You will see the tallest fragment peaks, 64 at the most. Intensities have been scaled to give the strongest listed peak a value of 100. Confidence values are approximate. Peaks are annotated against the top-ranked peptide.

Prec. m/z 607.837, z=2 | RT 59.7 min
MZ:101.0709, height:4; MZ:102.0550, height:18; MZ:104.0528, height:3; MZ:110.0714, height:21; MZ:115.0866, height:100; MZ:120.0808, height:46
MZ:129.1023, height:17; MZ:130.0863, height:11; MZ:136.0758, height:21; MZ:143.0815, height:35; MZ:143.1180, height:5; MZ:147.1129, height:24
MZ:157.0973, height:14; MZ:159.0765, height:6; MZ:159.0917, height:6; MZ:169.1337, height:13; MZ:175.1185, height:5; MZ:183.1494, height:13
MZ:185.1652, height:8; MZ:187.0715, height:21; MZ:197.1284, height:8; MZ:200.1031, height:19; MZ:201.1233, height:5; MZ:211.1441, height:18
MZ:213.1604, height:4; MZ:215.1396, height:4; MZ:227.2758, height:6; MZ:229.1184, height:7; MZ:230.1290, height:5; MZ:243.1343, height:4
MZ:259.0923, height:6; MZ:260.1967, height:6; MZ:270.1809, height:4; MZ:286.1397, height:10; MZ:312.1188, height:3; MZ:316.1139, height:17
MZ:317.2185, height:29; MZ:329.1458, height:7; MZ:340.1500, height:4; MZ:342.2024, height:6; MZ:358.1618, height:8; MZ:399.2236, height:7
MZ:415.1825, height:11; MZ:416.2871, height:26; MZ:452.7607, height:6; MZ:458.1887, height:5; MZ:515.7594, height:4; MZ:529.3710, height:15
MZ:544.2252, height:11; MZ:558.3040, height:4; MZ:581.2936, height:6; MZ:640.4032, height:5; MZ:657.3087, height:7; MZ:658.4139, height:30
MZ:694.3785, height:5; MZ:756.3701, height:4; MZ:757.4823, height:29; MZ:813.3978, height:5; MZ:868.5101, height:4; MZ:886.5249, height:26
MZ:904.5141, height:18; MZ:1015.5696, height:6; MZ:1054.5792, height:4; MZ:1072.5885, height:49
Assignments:
102.0550 Imm-E
115.0866 a1+
129.1023 y1-H2O+
130.0863 y1-NH3+
143.0815 b1+
147.1129 y1+
157.0973 int(VG)
159.0765 int(GE-CO)
185.1652 int(IV-CO)
187.0715 int(GE)
200.1031 b2+
201.1233 int(EV-CO)
213.1604 int(IV)
215.1396 int(EI-CO)
229.1184 int(EV)
243.1343 int(EI)
259.0923 int(EE)
260.1967 y2+
270.1809 int(IVG)
316.1139 int(GEE)
317.2185 y3+
329.1458 b3+
340.1500 int(EEV-H2O)
342.2024 int(VEI)
358.1618 int(EEV)
399.2236 int(EIVG)
415.1825 int(GEEV)
416.2871 y4+
458.1887 b4+
529.3710 y5+
640.4032 y6-H2O+
658.4139 y6+
757.4823 y7+
868.5101 y8-H2O+
886.5249 y8+
1015.5696 y9+
1054.5792 y10-H2O+
1072.5885 y10+
Interpretation: (carb)-VGEEVEIVGIK
Confidence: 85%
Intensity explained: 70%; Bond coverage: 10 of 10; Measured neutral mass: 1213.659 Da; Order taken from the database: none

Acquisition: The digesting enzyme was trypsin. Fragmentation type: HCD.